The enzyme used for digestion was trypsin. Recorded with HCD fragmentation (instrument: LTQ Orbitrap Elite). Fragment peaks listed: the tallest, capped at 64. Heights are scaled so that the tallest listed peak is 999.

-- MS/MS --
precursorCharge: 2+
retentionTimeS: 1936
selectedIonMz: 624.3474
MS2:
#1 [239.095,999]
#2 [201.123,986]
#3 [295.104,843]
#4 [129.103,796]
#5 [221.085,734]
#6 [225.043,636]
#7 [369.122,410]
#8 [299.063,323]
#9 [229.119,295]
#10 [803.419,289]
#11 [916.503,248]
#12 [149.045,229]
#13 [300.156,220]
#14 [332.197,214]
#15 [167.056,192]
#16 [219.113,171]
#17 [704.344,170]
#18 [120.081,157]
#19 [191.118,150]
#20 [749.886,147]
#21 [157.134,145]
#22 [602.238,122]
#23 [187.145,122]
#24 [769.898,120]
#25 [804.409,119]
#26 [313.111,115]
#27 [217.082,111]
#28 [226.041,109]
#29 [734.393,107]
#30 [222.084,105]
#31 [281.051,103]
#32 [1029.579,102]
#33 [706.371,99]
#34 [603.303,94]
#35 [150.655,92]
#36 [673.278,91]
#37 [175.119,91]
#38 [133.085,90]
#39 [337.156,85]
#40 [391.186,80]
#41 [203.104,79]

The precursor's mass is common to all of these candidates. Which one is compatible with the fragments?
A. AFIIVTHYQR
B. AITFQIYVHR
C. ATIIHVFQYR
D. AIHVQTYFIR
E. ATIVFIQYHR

A, which is AFIIVTHYQR.

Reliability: very strong, 99%
Interpreted peaks:
| m/z | ion |
|---|---|
| 120.081 | imm. F |
| 175.119 | y1 |
| 191.118 | a2 |
| 219.113 | b2 |
| 332.197 | b3 |
| 603.303 | y4 |
| 704.344 | y5 |
| 803.419 | y6 |
| 916.503 | y7 |
| 1029.579 | y8 |